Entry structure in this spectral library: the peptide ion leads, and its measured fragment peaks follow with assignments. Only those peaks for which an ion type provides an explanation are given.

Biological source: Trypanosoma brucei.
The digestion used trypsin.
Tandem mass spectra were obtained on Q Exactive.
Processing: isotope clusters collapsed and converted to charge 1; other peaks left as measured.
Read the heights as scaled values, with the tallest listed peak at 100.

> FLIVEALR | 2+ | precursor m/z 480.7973
120.081 72 imm. F
158.092 2 y(1)-NH3
175.119 14 y(1)
185.129 2 internal-AL
185.165 9 internal-IV-CO
199.181 5 internal-LI-CO
201.123 2 internal-VE-CO
213.160 4 internal-IV
227.175 2 internal-LI
229.118 2 internal-VE
233.165 65 a(2)
261.160 39 b(2)
271.177 3 y(2)-NH3
288.203 2 y(2)
300.156 3 internal-VEA
342.211 4 y(3)-NH3
359.240 13 y(3)
374.244 3 b(3)
413.241 2 internal-IVEA
470.273 1 y(4)-H2O
471.260 1 y(4)-NH3
488.283 30 y(4)
570.327 2 y(5)-NH3
587.352 67 y(5)
683.412 1 y(6)-NH3
700.436 100 y(6)
813.519 11 y(7)
Confidence: very strong, 99%

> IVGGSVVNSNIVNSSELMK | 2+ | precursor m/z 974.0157
129.103 18 y(1)-H2O
130.088 15 y(1)-NH3
147.113 16 y(1)
185.165 60 a(2)
213.160 26 b(2)
278.154 12 y(2)
283.140 46 internal-VNS-H2O
301.150 21 internal-VNS
400.216 54 internal-SVVN
414.236 11 b(5)
607.309 16 y(5)
694.346 30 y(6)
808.387 46 y(7)
907.455 30 y(8)
1020.537 14 y(9)
1335.654 100 y(12)
1434.710 53 y(13)
Confidence: very strong, 99%

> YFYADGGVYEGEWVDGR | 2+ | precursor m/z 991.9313
120.081 29 imm. F
136.076 100 imm. Y
159.092 7 imm. W
175.120 11 y(1)
207.113 10 internal-YA-CO
230.079 2 internal-DGG
232.141 55 y(2)
235.108 6 internal-YA
244.094 4 internal-ADG
283.145 91 a(2)
311.139 77 b(2)
329.149 5 internal-DGGV
347.168 18 y(3)
350.134 14 internal-YAD
382.176 6 internal-FYA
446.237 8 y(4)
474.202 19 b(3)
497.203 3 internal-FYAD
545.239 6 b(4)
632.316 22 y(5)
756.295 2 b(7)-H2O
818.382 46 y(7)
947.422 29 y(8)
1110.489 76 y(9)
1209.556 13 y(10)
1266.578 8 y(11)
1323.599 47 y(12)
1438.627 31 y(13)
Confidence: very strong, 99%

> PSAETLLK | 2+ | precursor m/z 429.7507
102.056 6 imm. E
129.103 55 y(1)-H2O
130.087 35 y(1)-NH3
147.113 52 y(1)
157.098 26 a(2)
185.093 19 b(2)
260.197 21 y(2)
328.223 7 internal-TLL
385.173 12 b(4)
468.205 9 b(5)-H2O
474.329 11 y(4)
581.293 10 b(6)-H2O
599.306 7 b(6)
603.373 7 y(5)
674.409 35 y(6)
743.432 6 y(7)-H2O
761.441 100 y(7)
858.494 38 prec
Confidence: very strong, 99%

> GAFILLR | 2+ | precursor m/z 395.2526
101.071 19 a(2)
120.081 100 imm. F
129.066 10 b(2)
158.093 3 y(1)-NH3
175.119 25 y(1)
199.181 3 internal-IL-CO
227.175 7 internal-IL
233.165 27 internal-FI-CO
261.159 8 internal-FI
271.176 6 y(2)-NH3
276.135 13 b(3)
288.203 13 y(2)
384.260 2 y(3)-NH3
386.247 2 prec-H2O^2
401.288 87 y(3)
514.371 61 y(4)
661.439 38 y(5)
Confidence: very strong, 99%

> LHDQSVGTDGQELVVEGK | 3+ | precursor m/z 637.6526
101.072 17 imm. Q
102.056 10 imm. E
110.072 31 imm. H
129.103 100 y(1)-H2O
130.087 15 y(1)-NH3
147.113 28 y(1)
204.135 42 y(2)
251.151 25 b(2)
315.166 26 y(3)-H2O
333.177 35 y(3)
366.178 10 b(3)
432.247 49 y(4)
494.233 14 b(4)
531.315 36 y(5)
563.258 14 b(5)-H2O
644.399 38 y(6)
662.327 16 b(6)-H2O
663.312 9 b(6)-NH3
680.337 29 b(6)
737.363 10 b(7)
773.441 36 y(7)
958.527 8 y(9)
1249.553 11 b(12)-H2O
Confidence: very strong, 99%